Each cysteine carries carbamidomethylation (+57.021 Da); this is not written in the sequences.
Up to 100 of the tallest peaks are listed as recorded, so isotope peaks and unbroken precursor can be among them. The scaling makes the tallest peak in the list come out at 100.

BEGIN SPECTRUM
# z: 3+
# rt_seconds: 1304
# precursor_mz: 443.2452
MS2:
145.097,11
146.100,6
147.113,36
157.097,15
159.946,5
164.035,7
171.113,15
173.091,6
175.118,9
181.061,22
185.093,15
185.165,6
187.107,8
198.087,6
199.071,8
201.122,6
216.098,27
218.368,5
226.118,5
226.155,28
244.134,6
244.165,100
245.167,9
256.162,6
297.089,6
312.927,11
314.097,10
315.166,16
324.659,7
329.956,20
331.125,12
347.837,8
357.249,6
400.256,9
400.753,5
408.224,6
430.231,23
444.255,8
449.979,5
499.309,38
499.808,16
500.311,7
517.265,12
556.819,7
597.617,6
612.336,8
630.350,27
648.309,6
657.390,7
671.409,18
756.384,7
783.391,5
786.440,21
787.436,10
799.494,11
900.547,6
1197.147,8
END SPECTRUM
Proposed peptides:
1. SQDPTKSVQIPK: almost certain, 99%
Theoretical neutral mass: 1326.7143 Da | Error: -0.4 ppm | Share of listed intensity explained: 51% | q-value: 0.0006 | Precursor neutral mass: 1326.714 Da | Order taken from the database: S1-Q2, S7-Q9
What each peak is: 244.165 = y2 | 499.309 = y9(2+) | 147.113 = y1 | 226.155 = y2-H2O | 216.098 = b2 | 671.409 = y6 | 315.166 = int(SVQ) | 499.808 = y9(2+) iso1 | 331.125 = b3 | 314.097 = b3-NH3 | 245.167 = y2 iso1 | 400.256 = y7(2+) | 199.071 = b2-NH3 | 187.107 = int(SV) | 612.336 = y11-NH3(2+) | 500.311 = y9(2+) iso2 | 556.819 = y10(2+) | 198.087 = b2-H2O | 900.547 = y8 | 357.249 = y3 | 400.753 = y7(2+) iso1

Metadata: Conditions of this sample: organism: Plasmodium falciparum. The peptides result from digestion with trypsin. Fragmentation by HCD.